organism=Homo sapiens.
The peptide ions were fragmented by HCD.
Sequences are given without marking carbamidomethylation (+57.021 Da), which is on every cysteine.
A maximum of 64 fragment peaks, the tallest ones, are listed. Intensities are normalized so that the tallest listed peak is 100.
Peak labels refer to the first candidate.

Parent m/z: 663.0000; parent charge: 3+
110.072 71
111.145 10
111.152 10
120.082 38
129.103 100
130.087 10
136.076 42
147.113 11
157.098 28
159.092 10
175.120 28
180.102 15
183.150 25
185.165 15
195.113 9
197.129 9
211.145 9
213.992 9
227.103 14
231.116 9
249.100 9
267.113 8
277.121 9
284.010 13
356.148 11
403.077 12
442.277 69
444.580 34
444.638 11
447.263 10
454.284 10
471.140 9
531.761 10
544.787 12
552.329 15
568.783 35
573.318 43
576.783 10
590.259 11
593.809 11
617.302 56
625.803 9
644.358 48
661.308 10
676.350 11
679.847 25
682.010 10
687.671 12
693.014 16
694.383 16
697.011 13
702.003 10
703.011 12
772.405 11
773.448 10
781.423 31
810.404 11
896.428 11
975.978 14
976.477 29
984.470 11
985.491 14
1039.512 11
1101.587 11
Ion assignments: y1 175.120, y4 442.277, y5 573.318, y6 644.358, y7 781.423, y9 1039.512, y10++ 568.783, y11++ 617.302, internal PEE 356.148, internal PPEEH 590.259, Imm-H 110.072
Proposed sequence: HIMVSVSPPEEHAMPIGR
How sure: fairly confident, 90%
Modified residues: none | Elemental formula: C86H139N25O25S2 | Calculated monoisotopic mass: 1985.9815 Da | Error: -1.7 ppm | Organism: Homo sapiens